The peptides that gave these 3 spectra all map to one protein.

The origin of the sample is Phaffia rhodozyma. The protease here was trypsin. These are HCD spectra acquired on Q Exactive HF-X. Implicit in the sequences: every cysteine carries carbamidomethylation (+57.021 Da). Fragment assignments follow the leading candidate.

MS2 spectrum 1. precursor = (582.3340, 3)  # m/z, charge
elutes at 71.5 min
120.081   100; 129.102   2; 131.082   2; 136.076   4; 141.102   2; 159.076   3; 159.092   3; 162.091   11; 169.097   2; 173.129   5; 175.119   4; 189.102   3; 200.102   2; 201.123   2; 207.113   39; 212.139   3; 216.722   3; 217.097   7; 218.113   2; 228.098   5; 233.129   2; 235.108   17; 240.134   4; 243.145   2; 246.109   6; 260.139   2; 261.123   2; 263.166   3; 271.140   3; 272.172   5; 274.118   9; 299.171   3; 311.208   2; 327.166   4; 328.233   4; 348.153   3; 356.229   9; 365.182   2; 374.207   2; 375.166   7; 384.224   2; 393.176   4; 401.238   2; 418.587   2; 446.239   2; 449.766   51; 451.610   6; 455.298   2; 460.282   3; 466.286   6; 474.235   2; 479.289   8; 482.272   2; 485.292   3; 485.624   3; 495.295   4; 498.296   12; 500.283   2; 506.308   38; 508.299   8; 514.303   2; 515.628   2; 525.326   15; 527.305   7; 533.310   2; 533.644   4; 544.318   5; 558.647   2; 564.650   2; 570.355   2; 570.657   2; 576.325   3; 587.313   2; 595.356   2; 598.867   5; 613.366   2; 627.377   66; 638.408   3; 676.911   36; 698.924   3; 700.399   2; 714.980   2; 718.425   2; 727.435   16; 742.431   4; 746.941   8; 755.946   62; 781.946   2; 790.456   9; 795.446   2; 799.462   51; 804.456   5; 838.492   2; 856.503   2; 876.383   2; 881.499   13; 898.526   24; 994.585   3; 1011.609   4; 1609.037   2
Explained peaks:
- y1 +R, 175.119
- y2 +P, 272.172
- y4 +PR, 525.326
- y4^2, 263.166
- y5 +I, 638.408
- y6^2 +Y, 401.238
- y7 +P, 898.526
- y7^2, 449.766
- y8 +L, 1011.609
- y8^2, 506.308
- y9^2 +K[GG], 627.377
- y10^2 +V, 676.911
- y11^2 +T, 727.435
- y11^3, 485.292
- y12^2 +G, 755.946
- y13^2 +S, 799.462
- y13^3, 533.310
- b2 +FS, 235.108
- b4 +GT, 393.176
- y4-17, 508.299
- y7-17, 881.499
- y8-17, 994.585
- y11-18^2, 718.425
- y12-18^2, 746.941
- y13-18^2, 790.456
- b2-18, 217.097
- b3-18, 274.118
- b4-18, 375.166
- b5-18, 474.235
- a2, 207.113
- a4, 365.182
- parent-18^3, 576.325
- GT-28 internal, 131.082
- GT internal, 159.076
- TV-28 internal, 173.129
- TV internal, 201.123
- SGT-18 internal, 228.098
- PY-28 internal, 233.129
- SGT internal, 246.109
- PY internal, 261.123
- K[GG]L-28 internal, 328.233
- K[GG]L internal, 356.229
- LPY internal, 374.207
- VK[GG]L internal, 455.298
- GTVK[GG] internal, 500.283
- immonium F, 120.081
- immonium Y, 136.076
- y11^3 isotope, 485.624
- y13^3 isotope, 533.644
ID: FSGTVK[GG]LPYIPRPR (confident)

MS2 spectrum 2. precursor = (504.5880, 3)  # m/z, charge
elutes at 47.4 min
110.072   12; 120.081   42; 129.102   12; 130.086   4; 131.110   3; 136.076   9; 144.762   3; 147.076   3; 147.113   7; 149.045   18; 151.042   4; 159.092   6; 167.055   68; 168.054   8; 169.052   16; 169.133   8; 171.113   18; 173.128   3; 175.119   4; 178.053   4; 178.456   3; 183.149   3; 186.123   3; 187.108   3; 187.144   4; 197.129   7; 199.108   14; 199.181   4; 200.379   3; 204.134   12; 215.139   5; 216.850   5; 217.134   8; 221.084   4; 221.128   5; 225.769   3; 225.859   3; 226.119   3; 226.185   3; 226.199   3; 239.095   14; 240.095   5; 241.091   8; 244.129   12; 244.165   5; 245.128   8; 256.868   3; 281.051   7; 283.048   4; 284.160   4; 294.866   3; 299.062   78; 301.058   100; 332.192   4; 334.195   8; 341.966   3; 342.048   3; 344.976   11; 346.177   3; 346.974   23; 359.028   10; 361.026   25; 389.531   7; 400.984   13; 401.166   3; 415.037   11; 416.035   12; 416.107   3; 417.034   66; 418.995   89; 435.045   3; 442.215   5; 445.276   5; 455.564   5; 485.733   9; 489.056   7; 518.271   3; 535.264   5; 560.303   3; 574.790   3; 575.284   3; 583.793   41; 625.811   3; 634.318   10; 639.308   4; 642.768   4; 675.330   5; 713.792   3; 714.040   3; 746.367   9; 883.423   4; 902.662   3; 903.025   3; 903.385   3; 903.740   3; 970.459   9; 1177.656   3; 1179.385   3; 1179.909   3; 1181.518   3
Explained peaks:
- y1 +K, 147.113
- y2 +G, 204.134
- y3 +Q, 332.192
- y4 +L, 445.276
- y5 +D, 560.303
- y6 +D, 675.330
- y7 +A, 746.367
- y8 +H, 883.423
- y8^2, 442.215
- y9 +S, 970.459
- y9^2, 485.733
- y10^2 +V, 535.264
- y11^2 +P, 583.793
- y11^3, 389.531
- y12^2 +T, 634.318
- y13^3 +P, 455.564
- b2 +FP, 245.128
- b3 +T, 346.177
- y1-18, 129.102
- y1-17, 130.086
- y2-18, 186.123
- y2-17, 187.108
- y11-18^2, 574.790
- y11-17^2, 575.284
- a2, 217.134
- PVS internal, 284.160
- immonium H, 110.072
- immonium F, 120.081
ID: FPTPVSHADDLQGK (confident)

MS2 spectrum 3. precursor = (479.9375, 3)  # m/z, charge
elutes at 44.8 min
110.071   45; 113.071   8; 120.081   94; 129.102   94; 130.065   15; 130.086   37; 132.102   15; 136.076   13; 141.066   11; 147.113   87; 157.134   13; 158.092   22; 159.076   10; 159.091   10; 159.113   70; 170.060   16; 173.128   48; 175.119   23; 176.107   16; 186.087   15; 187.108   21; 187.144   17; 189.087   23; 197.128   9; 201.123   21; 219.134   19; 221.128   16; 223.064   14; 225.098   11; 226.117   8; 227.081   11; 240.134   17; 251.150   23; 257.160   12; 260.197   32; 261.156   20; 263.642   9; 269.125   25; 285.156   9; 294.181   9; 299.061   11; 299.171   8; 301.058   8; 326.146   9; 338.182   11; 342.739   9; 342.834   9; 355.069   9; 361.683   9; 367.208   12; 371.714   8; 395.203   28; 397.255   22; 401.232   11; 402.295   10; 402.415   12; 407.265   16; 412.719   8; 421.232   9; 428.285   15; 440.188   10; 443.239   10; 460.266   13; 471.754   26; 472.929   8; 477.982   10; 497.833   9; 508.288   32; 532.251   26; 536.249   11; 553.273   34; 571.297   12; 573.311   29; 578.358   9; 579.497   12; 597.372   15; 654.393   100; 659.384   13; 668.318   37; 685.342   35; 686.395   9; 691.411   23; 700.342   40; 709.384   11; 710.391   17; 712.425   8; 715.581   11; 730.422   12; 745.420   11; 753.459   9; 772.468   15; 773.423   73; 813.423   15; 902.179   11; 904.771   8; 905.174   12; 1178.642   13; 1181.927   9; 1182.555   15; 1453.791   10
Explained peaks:
- y1 +K, 147.113
- y2 +I, 260.197
- y3 +H, 397.255
- y5 +SL, 597.372
- y6 +G, 654.393
- y7 +V, 753.459
- b2 +KQ, 257.160
- b3 +W, 443.239
- b4 +Q, 571.297
- b5 +N, 685.342
- y1-18, 129.102
- y1-17, 130.086
- b2-17, 240.134
- b2-18^2, 120.081
- b5-17, 668.318
- SLH internal, 338.182
- GSLH internal, 395.203
- immonium H, 110.071
- immonium W, 159.091
ID: KQWQNVGSLHIK (confident)

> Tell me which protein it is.
Ribosomal protein (A0A0F7SE76).

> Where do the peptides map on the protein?
FSGTVKLPYIPRPR (51-64), FPTPVSHADDLQGK (136-149), KQWQNVGSLHIK (198-209).

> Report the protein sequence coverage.
40/219 residues (18%).